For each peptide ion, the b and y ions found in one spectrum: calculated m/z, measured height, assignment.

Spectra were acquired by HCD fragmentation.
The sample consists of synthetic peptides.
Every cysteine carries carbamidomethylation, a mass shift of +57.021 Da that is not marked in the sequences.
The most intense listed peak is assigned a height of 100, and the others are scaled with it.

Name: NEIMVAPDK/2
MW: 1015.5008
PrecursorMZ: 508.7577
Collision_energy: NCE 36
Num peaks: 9
147.113 12 y(1)
244.093 39 b(2)
262.140 13 y(2)
357.177 16 b(3)
359.193 100 y(3)
430.230 42 y(4)
529.298 17 y(5)
660.339 29 y(6)
773.423 15 y(7)

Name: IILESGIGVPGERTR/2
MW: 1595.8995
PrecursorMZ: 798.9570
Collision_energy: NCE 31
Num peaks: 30
175.119 26 y(1)
227.175 77 b(2)
276.167 14 y(2)
340.259 21 b(3)
407.730 2 y(7)²⁺
432.268 30 y(3)
436.241 11 y(8)²⁺
469.302 12 b(4)
492.783 7 y(9)²⁺
521.294 12 y(10)²⁺
556.334 4 b(5)
564.810 100 y(11)²⁺
613.356 21 b(6)
618.332 3 y(5)
629.331 15 y(12)²⁺
685.873 62 y(13)²⁺
715.385 73 y(6)
726.440 8 b(7)
742.415 24 y(14)²⁺
783.461 15 b(8)
814.453 7 y(7)
871.474 33 y(8)
882.529 10 b(9)
984.559 5 y(9)
1041.580 12 y(10)
1128.612 16 y(11)
1257.655 11 y(12)
1321.747 3 b(13)
1370.739 9 y(13)
1422.795 6 b(14)

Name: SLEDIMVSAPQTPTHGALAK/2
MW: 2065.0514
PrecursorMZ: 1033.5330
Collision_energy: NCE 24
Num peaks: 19
218.150 4 y(2)
445.193 19 b(4)
459.293 7 y(5)
558.277 19 b(5)
689.317 22 b(6)
754.898 7 y(15)²⁺
788.386 19 b(7)
794.452 15 y(8)
811.440 7 y(16)²⁺
868.954 4 y(17)²⁺
875.418 7 b(8)
895.500 7 y(9)
933.475 7 y(18)²⁺
946.455 7 b(9)
1120.611 100 y(11)
1191.648 26 y(12)
1278.680 59 y(13)
1377.749 19 y(14)
1508.789 15 y(15)

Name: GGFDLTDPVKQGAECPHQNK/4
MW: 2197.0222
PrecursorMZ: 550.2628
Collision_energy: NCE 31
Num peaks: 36
115.050 9 b(2)
147.113 23 y(1)
261.156 11 y(2)
262.119 11 b(3)
377.146 18 b(4)
389.214 10 y(3)
392.182 9 y(6)²⁺
432.875 8 y(11)³⁺
456.703 2 y(7)²⁺
465.898 2 y(12)³⁺
492.222 3 y(8)²⁺
498.249 77 y(13)³⁺
520.733 9 y(9)²⁺
526.273 15 y(4)
536.591 19 y(14)³⁺
570.274 30 y(15)³⁺
584.762 7 y(10)²⁺
607.969 25 y(16)³⁺
608.304 31 b(12)²⁺
623.326 45 y(5)
643.822 2 b(13)²⁺
646.311 30 y(17)³⁺
646.632 28 b(18)³⁺
648.809 36 y(11)²⁺
695.334 7 y(18)³⁺
698.344 13 y(12)²⁺
746.870 100 y(13)²⁺
783.357 13 y(6)
804.383 31 y(14)²⁺
854.907 45 y(15)²⁺
911.449 3 y(16)²⁺
912.399 8 y(7)
983.436 3 y(8)
1040.458 14 y(9)
1168.516 7 y(10)
1296.611 2 y(11)

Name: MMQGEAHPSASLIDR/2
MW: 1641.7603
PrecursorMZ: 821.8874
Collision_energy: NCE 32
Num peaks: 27
175.119 15 y(1)
263.088 5 b(2)
290.146 2 y(2)
391.147 5 b(3)
403.230 2 y(3)
429.738 1 y(8)²⁺
448.168 2 b(4)
498.267 6 y(9)²⁺
516.314 1 y(4)
533.786 2 y(10)²⁺
577.211 1 b(5)
603.346 3 y(5)
626.818 6 y(12)²⁺
648.248 4 b(6)
674.383 4 y(6)
690.847 6 y(13)²⁺
756.367 9 y(14)²⁺
761.415 6 y(7)
785.307 17 b(7)
858.468 100 y(8)
882.360 1 b(8)
995.527 21 y(9)
1066.564 16 y(10)
1195.607 3 y(11)
1252.628 14 y(12)
1380.687 5 y(13)
1468.656 3 b(14)

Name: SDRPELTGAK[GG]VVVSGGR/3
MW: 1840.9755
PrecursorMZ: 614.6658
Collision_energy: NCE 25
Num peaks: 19
289.162 13 y(3)
359.167 9 b(3)
376.194 33 y(4)
458.272 25 y(8)²⁺
475.262 65 y(5)
493.791 9 y(9)²⁺
522.301 11 y(10)²⁺
572.825 6 y(11)²⁺
574.331 100 y(6)
585.299 40 b(10)²⁺
634.833 51 b(11)²⁺
673.399 76 y(7)
684.367 31 b(12)²⁺
698.347 18 b(6)
733.902 16 b(13)²⁺
777.418 9 b(14)²⁺
856.416 19 b(8)
915.537 8 y(8)
927.453 48 b(9)

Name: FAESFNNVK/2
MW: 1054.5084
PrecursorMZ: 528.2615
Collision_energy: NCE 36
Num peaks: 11
147.113 33 y(1)
219.113 100 b(2)
246.181 18 y(2)
311.171 3 y(5)²⁺
348.155 10 b(3)
360.224 33 y(3)
474.267 46 y(4)
621.336 32 y(5)
708.367 73 y(6)
837.410 88 y(7)
908.447 55 y(8)